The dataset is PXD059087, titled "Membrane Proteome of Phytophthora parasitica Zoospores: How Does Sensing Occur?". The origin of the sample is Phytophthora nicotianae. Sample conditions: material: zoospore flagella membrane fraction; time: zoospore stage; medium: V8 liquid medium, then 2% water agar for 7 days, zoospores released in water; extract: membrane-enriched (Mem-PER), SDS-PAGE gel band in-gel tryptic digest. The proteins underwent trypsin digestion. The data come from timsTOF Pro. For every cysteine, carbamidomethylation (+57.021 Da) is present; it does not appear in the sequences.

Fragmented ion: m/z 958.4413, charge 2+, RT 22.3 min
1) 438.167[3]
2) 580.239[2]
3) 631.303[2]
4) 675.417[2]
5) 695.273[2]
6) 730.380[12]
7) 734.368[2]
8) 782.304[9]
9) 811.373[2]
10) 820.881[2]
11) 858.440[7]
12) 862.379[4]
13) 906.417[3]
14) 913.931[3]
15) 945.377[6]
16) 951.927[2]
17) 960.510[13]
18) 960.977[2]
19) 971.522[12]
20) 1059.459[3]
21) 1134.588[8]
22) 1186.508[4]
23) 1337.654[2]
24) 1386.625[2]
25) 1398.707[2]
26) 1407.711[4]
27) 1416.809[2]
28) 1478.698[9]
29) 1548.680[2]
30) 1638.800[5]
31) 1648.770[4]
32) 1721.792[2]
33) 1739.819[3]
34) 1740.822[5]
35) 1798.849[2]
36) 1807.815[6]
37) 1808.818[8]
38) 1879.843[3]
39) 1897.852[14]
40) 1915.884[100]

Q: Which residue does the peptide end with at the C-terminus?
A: Alanine [A].

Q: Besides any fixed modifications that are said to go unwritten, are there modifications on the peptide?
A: Modifications to report: none.

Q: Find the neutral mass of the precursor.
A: First m/z − 1.00728, then × 2: 1914.868 Da.

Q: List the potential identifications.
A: KADGSATVQLYSDAACTSA
Confidence: 99%

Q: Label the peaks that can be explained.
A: y4 (438.17); y6 (580.24); y7 (695.27); y8 (782.30); y9 (945.38); y11 (1186.51); y13 (1386.63); b7 (631.30); b8 (730.38); b9 (858.44); b10 (971.52); b11 (1134.59); b14 (1407.71); b15 (1478.70); b17 (1739.82); b18 2+ (913.93); b16-NH3 2+ (811.37); b17-H2O (1721.79); b18-H2O (1808.82); p (1915.88); b17 iso1 (1740.82)

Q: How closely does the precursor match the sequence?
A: The calculated m/z comes out at 958.4387, for an error of +2.7 ppm.